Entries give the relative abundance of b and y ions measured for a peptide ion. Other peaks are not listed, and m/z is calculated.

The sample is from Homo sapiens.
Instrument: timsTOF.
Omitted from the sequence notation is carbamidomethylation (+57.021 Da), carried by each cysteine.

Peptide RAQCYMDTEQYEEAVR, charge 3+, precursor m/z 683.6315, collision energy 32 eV
356.204	0.47 = b3
383.690	0.71 = y6^2+
474.267	0.47 = y4
513.710	0.56 = b8^2+
516.235	0.25 = b4
578.232	0.34 = b9^2+
603.310	0.47 = y5
679.298	0.44 = b5
723.792	1.00 = b11^2+
766.373	0.57 = y6
767.330	0.18 = y12^2+
810.339	0.23 = b6
894.432	0.33 = y7
925.365	0.27 = b7
1023.474	0.48 = y8
1026.413	0.16 = b8
1124.522	0.31 = y9
1155.456	0.33 = b9

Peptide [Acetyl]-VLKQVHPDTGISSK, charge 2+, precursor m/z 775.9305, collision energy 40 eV
321.177	0.62 = y3
383.265	0.53 = b3
491.282	0.67 = y5
511.324	0.99 = b4
592.330	0.34 = y6
610.392	0.10 = b5
707.357	0.68 = y7
747.451	0.58 = b6
804.410	1.00 = y8
941.469	0.81 = y9
959.531	0.44 = b8
1040.537	0.44 = y10
1060.579	0.40 = b9
1117.600	0.37 = b10
1168.596	0.18 = y11
1230.684	0.07 = b11
1317.716	0.07 = b12
1404.748	0.27 = b13

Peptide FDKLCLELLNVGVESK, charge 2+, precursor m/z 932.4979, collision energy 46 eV
363.187	1.00 = y3
391.198	0.68 = b3
504.282	0.72 = b4
519.277	0.78 = y5
732.389	0.72 = y7
777.396	0.54 = b6
845.473	0.53 = y8
906.439	0.96 = b7
958.557	0.14 = y9
1132.607	0.73 = b9
1473.798	0.58 = y13

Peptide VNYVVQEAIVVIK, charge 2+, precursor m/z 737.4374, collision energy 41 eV
260.197	0.35 = y2
359.265	0.14 = y3
377.182	1.00 = b3
458.334	0.47 = y4
476.250	0.43 = b4
571.418	0.45 = y5
575.319	0.80 = b5
642.455	0.23 = y6
703.377	0.13 = b6
771.497	0.61 = y7
832.420	0.42 = b7
899.556	0.69 = y8
903.457	0.32 = b8
998.624	0.54 = y9
1097.693	0.80 = y10
1260.756	0.52 = y11